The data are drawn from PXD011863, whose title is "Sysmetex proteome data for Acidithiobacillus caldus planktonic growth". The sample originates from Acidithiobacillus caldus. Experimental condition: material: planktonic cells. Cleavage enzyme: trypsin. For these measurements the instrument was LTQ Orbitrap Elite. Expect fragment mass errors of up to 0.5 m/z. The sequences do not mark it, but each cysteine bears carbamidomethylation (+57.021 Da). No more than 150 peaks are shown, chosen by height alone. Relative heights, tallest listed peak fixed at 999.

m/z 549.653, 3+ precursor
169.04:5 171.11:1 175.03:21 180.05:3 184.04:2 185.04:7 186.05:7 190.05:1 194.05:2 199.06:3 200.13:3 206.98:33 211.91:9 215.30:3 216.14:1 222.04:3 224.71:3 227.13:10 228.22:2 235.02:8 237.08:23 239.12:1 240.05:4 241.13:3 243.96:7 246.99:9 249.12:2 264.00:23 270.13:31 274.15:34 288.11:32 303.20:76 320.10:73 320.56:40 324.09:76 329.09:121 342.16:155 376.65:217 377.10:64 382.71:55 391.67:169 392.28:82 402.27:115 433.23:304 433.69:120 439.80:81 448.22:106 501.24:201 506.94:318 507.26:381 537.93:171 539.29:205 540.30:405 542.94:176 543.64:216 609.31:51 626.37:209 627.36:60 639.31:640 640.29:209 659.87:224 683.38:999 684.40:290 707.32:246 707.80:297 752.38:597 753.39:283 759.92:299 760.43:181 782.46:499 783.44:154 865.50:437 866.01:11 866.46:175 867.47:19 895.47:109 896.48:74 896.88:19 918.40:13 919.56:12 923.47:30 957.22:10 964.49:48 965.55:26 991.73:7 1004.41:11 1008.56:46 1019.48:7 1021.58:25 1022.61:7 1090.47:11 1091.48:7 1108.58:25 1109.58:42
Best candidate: RGDGPGVILVGSHVRK (99%)
Elemental formula: C71H123N25O20
From protein: Hrp-dependent type III effector protein (BAE27_14070, A0A1E7YJK0)
Location: 262-277
Order taken from the database: R1-D3, G4-G6
Explained peaks:
mz,ion
683.38,y6
639.31,b7
752.38,b8
782.46,y7
865.50,b9
540.30,b6
433.23,b9^2
684.40,y6 M+1
753.39,b8 M+1
659.87,y13^2
376.65,b8^2
543.64,p-H2O^3
626.37,y5
640.29,b7 M+1
539.29,y4
501.24,b15^3
391.67,y7^2
342.16,y6^2
783.44,y7 M+1
329.09,b3
402.27,y3
895.47,y8
448.22,y8^2
303.20,y2
896.48,y8 M+1
320.10,b7^2
627.36,y5 M+1
609.31,y5-NH3
964.49,b10
1008.56,y9
270.13,y4^2
965.55,b10 M+1
1021.58,b11
1108.58,b12
1022.61,b11 M+1